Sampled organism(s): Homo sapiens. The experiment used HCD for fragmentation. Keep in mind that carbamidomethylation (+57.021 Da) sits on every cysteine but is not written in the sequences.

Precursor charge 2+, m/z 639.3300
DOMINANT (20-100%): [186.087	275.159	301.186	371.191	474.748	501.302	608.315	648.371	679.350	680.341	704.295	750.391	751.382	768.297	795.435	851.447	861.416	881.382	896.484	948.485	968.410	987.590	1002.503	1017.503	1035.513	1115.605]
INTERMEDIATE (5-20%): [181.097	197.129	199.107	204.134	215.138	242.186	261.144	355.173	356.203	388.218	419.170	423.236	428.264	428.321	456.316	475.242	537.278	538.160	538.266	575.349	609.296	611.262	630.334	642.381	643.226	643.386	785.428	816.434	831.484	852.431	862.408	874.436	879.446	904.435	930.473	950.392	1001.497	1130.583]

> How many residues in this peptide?
12 amino acid residues.

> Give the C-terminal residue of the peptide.
That is arginine (R).

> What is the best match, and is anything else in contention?
ELSPTAAANFTR (0.99)

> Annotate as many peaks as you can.
a2 (215.138) | y3 (423.236) | y9^2 (474.748) | y4 (537.278) | y5 (608.315) | parent-18^2 (630.334) | y6 (679.350) | y7 (750.391) | y8 (851.447) | y9-18 (930.473) | y9 (948.485) | b10 (1002.503) | y10-18 (1017.503) | y10 (1035.513) | y11-18 (1130.583)

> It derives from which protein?
Proteasome subunit beta type-2 (PSMB2, P49721), residues 74 to 85.